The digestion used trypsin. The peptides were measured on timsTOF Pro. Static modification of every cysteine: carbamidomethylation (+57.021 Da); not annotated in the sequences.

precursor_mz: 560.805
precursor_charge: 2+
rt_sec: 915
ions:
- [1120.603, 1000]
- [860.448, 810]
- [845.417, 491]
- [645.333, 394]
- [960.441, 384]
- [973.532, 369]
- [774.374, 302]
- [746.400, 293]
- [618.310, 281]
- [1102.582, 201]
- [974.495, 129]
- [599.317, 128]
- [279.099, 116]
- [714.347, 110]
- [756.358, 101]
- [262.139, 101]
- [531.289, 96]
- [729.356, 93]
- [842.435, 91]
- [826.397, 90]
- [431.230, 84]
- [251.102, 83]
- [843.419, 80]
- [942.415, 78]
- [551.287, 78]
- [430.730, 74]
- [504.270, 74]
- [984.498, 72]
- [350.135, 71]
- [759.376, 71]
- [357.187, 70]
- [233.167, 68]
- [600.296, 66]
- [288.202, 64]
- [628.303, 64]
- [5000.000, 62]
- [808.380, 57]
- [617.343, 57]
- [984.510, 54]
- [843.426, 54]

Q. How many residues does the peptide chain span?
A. Residue count: 9.

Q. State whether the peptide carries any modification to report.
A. No, none to report.

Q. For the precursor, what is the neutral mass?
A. Result 1119.595 Da; calc: (m/z − 1.00728) × 2.

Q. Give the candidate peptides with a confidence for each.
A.
  FLNKNEIDK	99%

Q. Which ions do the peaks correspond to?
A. y2 +DK (262.139) | y4 +EI (504.270) | y5 +N (618.310) | y6 +K (746.400) | y7 +N (860.448) | y7++ (430.730) | y8 +L (973.532) | b5 (617.343) | b8 +EID (974.495) | y5-H2O (600.296) | y7-NH3 (843.419) | b3-H2O (357.187) | b6-NH3 (729.356) | b7-NH3 (842.435) | a2 (233.167) | precursor (1120.603)

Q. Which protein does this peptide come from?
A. Xaa-Pro dipeptidase (XAT740_LOCUS53555, A0A816DVH0, Adineta ricciae), residues 437 to 445 (not unique: other genes encoding it, 3).